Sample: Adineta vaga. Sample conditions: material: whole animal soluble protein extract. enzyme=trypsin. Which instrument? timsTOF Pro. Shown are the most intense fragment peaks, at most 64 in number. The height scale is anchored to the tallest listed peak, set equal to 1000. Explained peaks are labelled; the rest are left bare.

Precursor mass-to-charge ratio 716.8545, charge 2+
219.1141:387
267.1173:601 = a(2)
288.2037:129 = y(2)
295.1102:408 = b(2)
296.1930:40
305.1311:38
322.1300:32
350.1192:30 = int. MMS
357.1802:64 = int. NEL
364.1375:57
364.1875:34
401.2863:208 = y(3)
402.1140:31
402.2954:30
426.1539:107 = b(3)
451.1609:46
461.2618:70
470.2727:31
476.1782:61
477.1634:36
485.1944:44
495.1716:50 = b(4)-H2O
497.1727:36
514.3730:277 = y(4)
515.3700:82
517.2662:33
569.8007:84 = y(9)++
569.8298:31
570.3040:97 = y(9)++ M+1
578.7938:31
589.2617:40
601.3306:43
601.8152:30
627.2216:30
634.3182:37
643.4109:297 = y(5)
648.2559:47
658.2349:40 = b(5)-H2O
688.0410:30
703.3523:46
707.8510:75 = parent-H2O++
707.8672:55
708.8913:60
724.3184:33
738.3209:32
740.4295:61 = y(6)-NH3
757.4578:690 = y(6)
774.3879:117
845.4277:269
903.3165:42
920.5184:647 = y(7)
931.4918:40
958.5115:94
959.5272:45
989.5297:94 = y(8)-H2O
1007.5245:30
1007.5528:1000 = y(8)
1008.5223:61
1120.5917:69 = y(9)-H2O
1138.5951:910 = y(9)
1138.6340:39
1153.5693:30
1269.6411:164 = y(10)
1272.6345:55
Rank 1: YMMSYNELILR
Chance of being right: 0.99
Mods: none; Molecular formula: C64H101N15O18S2; Theoretical neutral mass: 1431.6890 Da; Mass error: +3.8 ppm; Bond coverage: 9 of 10; Neutral mass: 1431.694 Da; Order not shown by the fragments: L10-R11